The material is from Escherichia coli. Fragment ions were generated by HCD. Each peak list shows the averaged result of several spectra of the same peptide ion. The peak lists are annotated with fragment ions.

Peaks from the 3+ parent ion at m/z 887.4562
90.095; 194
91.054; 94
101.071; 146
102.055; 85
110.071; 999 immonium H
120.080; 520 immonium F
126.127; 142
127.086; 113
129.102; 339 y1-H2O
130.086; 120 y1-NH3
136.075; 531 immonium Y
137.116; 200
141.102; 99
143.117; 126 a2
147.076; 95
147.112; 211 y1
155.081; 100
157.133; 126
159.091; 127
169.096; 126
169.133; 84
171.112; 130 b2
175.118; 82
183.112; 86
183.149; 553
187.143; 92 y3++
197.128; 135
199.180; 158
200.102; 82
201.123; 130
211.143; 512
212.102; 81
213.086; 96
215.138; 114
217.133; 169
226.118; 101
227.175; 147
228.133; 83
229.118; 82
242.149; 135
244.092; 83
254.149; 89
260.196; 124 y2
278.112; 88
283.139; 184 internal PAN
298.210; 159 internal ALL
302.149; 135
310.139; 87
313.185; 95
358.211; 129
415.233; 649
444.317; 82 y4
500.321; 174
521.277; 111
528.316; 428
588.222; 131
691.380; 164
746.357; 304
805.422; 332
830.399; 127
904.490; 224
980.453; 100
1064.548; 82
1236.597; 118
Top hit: LGFGIYNVH[+42.0106]MGFDPANADALAALLK
Match confidence: tentative